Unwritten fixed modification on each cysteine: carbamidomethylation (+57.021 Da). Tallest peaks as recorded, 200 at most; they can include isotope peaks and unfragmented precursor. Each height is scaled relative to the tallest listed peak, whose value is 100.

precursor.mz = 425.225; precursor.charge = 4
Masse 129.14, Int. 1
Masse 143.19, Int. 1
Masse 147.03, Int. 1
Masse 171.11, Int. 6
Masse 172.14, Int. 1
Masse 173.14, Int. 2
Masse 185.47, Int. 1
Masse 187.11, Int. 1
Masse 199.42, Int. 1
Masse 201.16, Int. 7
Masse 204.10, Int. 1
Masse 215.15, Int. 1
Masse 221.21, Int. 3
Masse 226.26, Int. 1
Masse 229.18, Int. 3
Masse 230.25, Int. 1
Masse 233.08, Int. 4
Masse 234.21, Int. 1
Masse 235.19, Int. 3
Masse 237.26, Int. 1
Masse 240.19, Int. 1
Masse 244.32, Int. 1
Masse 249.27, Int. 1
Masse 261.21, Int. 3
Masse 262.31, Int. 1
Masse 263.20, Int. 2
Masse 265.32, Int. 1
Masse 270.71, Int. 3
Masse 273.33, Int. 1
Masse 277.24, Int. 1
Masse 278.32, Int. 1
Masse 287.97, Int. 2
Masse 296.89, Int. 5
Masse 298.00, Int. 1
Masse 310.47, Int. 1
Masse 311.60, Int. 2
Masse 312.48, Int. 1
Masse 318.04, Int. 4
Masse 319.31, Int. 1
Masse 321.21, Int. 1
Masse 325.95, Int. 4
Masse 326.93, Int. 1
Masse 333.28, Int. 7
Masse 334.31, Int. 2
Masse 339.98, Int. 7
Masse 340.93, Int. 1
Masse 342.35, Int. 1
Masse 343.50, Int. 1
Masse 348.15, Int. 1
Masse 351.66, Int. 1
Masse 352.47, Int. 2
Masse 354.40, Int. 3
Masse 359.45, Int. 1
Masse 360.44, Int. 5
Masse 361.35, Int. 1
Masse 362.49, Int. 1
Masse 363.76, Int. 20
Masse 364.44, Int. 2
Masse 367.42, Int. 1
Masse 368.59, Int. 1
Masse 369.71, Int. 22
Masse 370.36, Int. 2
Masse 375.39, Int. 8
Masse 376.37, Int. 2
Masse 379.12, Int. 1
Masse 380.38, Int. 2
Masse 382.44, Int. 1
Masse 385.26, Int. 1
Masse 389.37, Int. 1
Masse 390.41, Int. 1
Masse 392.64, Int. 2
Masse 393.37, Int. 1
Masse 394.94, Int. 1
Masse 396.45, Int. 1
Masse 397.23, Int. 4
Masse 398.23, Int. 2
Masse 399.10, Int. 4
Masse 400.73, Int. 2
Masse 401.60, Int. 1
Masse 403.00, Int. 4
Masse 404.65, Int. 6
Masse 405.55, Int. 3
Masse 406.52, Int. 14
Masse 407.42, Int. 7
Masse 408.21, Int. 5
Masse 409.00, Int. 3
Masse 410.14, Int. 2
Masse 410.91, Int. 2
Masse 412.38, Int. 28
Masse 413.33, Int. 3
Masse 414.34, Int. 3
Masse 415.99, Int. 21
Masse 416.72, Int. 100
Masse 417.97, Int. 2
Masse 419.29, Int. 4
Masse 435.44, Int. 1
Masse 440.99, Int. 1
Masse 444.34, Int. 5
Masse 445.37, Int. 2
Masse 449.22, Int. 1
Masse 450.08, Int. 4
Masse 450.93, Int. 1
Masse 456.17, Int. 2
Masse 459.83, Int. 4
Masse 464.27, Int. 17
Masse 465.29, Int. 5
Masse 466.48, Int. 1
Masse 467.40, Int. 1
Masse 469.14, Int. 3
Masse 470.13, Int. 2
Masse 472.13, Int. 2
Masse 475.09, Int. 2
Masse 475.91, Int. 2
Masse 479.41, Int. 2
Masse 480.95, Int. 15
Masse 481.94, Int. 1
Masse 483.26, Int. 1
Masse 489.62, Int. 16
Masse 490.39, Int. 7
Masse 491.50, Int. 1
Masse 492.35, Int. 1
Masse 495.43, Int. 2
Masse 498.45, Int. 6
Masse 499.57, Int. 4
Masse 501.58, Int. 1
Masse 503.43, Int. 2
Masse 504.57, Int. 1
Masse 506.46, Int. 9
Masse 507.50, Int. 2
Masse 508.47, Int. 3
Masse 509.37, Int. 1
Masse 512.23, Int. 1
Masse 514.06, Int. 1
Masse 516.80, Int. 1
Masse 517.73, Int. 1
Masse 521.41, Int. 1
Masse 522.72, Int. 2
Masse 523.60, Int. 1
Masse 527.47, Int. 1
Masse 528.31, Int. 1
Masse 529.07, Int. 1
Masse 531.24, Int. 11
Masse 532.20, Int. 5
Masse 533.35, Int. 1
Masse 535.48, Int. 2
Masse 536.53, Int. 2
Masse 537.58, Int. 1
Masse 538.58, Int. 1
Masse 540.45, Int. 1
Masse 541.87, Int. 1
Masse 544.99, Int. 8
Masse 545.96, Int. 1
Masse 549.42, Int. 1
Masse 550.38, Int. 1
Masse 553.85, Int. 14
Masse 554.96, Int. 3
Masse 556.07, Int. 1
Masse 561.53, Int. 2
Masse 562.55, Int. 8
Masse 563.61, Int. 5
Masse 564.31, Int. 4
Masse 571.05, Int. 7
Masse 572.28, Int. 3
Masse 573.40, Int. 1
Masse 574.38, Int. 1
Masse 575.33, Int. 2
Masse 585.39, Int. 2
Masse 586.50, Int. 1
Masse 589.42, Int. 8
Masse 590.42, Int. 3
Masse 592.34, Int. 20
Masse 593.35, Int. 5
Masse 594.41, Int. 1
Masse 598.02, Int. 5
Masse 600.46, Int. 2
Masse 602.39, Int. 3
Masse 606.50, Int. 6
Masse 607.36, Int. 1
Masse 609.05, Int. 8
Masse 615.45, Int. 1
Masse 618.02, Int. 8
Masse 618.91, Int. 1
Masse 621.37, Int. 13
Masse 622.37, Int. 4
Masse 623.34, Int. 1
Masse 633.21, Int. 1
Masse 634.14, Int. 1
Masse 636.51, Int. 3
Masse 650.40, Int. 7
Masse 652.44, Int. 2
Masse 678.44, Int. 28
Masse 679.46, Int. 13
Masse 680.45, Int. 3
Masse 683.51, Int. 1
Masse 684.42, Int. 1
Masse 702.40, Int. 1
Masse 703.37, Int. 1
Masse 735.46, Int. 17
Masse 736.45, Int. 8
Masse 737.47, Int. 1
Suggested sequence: EKGTAAAHVIQQMWK
ID confidence: 99%
Mods: none; Chemical formula: C75H120N22O21S; Theoretical neutral mass: 1696.8719 Da; Intensity explained: 19%; Cleavages seen: 4 of 14; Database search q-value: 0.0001; Neutral mass: 1696.871 Da; Stretches of unproven order: E1-I10, W14-K15
Labelled peaks: y2 at 333.28, b11+++ at 369.71, b12+++ at 412.38, y3 at 464.27, y3 isotope at 465.29, b10-H2O++ or y13+++ at 480.95, b10++ at 489.62, b11++ at 553.85, y4 at 592.34, y4 isotope at 593.35, b12++ at 618.02

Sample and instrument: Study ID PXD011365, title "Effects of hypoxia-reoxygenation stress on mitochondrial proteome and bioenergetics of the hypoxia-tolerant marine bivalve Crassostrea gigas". The analysed material came from Magallana gigas. Experimental condition: material: gill mitochondria; extract: phosphoprotein-enriched mitochondrial proteins. Digestion enzyme: trypsin. Fragment tolerance: 0.5 m/z.